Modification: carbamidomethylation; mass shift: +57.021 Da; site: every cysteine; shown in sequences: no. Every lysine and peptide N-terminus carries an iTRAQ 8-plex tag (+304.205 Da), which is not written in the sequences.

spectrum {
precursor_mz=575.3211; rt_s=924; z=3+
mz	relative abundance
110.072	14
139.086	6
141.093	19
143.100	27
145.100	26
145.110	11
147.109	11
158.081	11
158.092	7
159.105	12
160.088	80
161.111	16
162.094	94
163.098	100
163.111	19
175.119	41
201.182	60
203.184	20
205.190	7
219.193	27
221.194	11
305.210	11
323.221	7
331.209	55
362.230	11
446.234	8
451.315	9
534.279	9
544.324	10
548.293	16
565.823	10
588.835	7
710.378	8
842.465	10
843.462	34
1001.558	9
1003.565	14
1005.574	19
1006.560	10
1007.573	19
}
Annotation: 175.119 [y_1] | 331.209 [y_3] | 446.234 [y_4] | 588.835 [y_9²⁺] | 362.230 [b_1] | 548.293 [b_3] | 158.092 [y_1-NH3] | 305.210 [intact tag]
Sequence: GADGSPGKDGVR
Confidence: 90%
Mods: only the fixed ones; Formula: C58[13C]14H122N22[15N]2O24; Precursor error: -3.4 ppm; Backbone bonds with an ion: 5 of 11; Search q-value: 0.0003; Source protein: Collagen alpha-1(I) chain (COL1A1, P02452); Residues: 752-763; Protein's organism: Homo sapiens; Neutral mass: 1722.941 Da; Stretches of unproven order: A2-D3, G4-K8, G10-V11

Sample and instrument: Biological source: Homo sapiens. Experimental condition: material: uterosacral ligament connective tissue. Peptides were generated by digestion with trypsin. Mass spectrometer used: Q Exactive.